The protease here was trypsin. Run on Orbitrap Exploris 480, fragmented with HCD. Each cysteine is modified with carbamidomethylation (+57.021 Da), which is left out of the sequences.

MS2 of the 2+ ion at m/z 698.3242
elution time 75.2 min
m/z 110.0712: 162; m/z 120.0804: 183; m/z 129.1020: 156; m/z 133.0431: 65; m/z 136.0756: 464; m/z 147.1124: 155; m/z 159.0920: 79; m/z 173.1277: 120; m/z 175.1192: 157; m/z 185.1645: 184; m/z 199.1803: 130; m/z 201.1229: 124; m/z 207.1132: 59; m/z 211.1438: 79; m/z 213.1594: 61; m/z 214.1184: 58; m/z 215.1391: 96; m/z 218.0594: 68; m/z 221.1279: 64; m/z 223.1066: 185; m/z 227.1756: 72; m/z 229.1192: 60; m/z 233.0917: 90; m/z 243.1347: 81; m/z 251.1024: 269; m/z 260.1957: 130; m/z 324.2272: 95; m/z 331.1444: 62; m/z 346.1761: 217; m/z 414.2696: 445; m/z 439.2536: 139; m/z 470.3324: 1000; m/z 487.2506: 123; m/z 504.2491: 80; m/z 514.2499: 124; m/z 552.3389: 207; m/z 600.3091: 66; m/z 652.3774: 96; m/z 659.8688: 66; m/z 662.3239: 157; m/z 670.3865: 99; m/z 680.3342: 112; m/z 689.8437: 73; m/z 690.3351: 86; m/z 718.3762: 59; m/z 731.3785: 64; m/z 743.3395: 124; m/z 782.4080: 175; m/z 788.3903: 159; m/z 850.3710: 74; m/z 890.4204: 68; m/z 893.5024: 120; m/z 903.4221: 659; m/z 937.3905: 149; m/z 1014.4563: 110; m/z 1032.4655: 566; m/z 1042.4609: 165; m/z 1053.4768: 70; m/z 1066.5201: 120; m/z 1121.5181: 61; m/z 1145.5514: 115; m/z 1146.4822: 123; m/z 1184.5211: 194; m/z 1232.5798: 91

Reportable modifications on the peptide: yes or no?
Yes, namely deamidation on N5.

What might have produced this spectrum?
YSIEN(deam)GGMEPGLK 99%

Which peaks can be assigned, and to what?
147.1124 (y1) | 260.1957 (y2) | 414.2696 (y4) | 731.3785 (y7) | 788.3903 (y8) | 903.4221 (y9) | 1032.4655 (y10) | 1145.5514 (y11) | 1232.5798 (y12) | 251.1024 (b2) | 129.1020 (y1-H2O) | 1014.4563 (y10-H2O) | 233.0917 (b2-H2O) | 346.1761 (b3-H2O) | 223.1066 (a2) | 136.0756 (Imm-Y)

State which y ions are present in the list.
y1, y2, y4, y7, y8, y9, y10, y11 and y12.

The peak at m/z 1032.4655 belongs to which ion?
What appears at m/z 1032.4655 is y10, namely the last 10 residues (ENGGMEPGLK), charge 1+.

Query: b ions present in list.
b2.

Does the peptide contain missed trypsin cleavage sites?
No missed sites.